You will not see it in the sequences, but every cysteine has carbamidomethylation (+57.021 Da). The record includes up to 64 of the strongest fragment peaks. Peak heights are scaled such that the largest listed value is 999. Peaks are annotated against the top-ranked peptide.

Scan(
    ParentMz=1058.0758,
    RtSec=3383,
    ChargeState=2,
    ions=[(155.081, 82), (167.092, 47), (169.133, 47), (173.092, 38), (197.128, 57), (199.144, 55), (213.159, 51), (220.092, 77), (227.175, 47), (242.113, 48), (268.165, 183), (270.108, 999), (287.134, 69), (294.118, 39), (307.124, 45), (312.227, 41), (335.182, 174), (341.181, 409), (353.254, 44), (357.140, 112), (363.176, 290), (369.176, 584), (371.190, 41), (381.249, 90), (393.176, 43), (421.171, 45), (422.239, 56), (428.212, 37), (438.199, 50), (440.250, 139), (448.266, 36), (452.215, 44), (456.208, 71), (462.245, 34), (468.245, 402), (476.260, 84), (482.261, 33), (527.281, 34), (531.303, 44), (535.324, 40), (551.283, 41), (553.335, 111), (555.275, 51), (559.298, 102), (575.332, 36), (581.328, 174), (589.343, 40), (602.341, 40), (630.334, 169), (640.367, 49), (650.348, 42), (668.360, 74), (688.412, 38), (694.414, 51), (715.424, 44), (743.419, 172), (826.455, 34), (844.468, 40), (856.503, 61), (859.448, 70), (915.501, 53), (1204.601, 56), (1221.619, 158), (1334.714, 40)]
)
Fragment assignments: {"y(2)+ +SN": 220.092, "y(3)+ +S": 307.124, "y(9)+": 859.448, "y(13)+": 1221.619, "y(14)+ +I": 1334.714, "b(7)+": 668.360, "y(13)-NH3+": 1204.601, "b(5)-H2O+": 452.215, "b(6)-H2O+": 551.283, "b(7)-H2O+": 650.348, "a(7)+": 640.367}
Candidates, best first:
1. LSPGDVVIIPAGHPVAITASSN - 0.80
Precursor neutral mass: 2114.137 Da

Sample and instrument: Proteins were digested with trypsin. Fragmentation type: HCD.